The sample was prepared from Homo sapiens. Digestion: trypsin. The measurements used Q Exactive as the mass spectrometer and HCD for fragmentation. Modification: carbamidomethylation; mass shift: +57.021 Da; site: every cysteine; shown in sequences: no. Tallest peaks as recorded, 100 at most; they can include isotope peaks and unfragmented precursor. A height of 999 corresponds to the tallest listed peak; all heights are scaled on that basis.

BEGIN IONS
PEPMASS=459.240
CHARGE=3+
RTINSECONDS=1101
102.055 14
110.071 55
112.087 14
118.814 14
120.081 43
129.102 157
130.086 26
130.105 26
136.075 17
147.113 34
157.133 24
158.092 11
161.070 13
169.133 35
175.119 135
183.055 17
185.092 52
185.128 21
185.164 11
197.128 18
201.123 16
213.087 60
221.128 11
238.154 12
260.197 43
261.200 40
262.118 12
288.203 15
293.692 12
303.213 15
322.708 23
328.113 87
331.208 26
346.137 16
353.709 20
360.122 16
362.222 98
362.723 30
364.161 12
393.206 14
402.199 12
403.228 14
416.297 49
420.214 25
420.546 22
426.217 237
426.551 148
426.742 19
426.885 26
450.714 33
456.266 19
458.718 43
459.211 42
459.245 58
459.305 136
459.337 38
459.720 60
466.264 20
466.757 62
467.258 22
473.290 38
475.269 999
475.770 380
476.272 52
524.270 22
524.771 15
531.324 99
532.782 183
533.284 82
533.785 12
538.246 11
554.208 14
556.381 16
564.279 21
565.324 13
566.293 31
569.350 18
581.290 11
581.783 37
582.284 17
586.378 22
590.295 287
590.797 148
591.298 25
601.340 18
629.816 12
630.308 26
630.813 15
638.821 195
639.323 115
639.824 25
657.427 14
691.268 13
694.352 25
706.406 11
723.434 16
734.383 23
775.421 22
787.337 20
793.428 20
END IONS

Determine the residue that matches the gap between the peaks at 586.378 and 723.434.
Peak-to-peak difference 137.056; matches histidine (H), residue mass 137.059.

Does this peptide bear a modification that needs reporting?
No, none to report.

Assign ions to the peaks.
E immonium (102.055); H immonium (110.071); R-NH3 immonium (112.087); int. LA-CO (157.133); y1-NH3 (158.092); a2 (169.133); y1 (175.119); int. PD-CO (185.092); int. LA (185.128); b2 (197.128); int. PD (213.087); y5²⁺ (293.692); int. PDD (328.113); y6-NH3²⁺ (353.709); y6²⁺ (362.222); y6²⁺ 13C (362.723); int. PEH (364.161); y11³⁺ (426.217); y11³⁺ 13C (426.551); y7²⁺ (426.742); y11³⁺ 13C2 (426.885); y4-NH3 (456.266); y8-H2O²⁺ (466.264); y8-NH3²⁺ (466.757); y8-NH3²⁺ 13C (467.258); y4 (473.290); y8²⁺ (475.269); y8²⁺ 13C (475.770); y8²⁺ 13C2 (476.272); y9-NH3²⁺ (524.270); y9-NH3²⁺ 13C (524.771); y9²⁺ (532.782); y9²⁺ 13C (533.284); y9²⁺ 13C2 (533.785); int. PDDPE (554.208); y5-NH3 (569.350); y10-H2O²⁺ (581.290); y10-NH3²⁺ (581.783); y10-NH3²⁺ 13C (582.284); y5 (586.378); y10²⁺ (590.295); y10²⁺ 13C (590.797); y10²⁺ 13C2 (591.298); y11-H2O²⁺ (629.816); y11-NH3²⁺ (630.308); y11-NH3²⁺ 13C (630.813); y11²⁺ (638.821); y11²⁺ 13C (639.323); y11²⁺ 13C2 (639.824); int. PDDPEH (691.268); y6-NH3 (706.406); y6 (723.434)

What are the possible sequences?
VPDDPEHLAARR [99%]